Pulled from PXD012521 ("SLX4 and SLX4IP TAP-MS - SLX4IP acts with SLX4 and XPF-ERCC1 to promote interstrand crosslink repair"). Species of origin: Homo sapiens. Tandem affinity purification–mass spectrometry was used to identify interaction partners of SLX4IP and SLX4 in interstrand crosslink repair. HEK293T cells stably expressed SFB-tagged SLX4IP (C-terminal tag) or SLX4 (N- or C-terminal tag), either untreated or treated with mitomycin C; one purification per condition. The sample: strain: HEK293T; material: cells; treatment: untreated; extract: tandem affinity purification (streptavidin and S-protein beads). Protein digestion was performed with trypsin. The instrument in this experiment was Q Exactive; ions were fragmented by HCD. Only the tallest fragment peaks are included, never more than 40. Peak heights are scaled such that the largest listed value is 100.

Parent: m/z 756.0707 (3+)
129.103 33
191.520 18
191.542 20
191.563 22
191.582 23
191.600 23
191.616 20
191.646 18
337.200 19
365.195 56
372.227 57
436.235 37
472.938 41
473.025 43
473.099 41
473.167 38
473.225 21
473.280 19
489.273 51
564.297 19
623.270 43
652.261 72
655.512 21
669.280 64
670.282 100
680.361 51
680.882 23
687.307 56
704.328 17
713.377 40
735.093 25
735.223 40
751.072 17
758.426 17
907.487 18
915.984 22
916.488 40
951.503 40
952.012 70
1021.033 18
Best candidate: AGVHAQQEATTGPGAHRPKGPAK (uncertain, 60%)
Peak assignments: 129.103 y1-H2O, 337.200 a4, 365.195 b4, 372.227 y4, 436.235 b5, 564.297 b6, 680.361 y20^3, 907.487 y18-NH3^2, 915.984 y18^2, 916.488 y18^2 isotope, 951.503 y19^2, 952.012 y19^2 isotope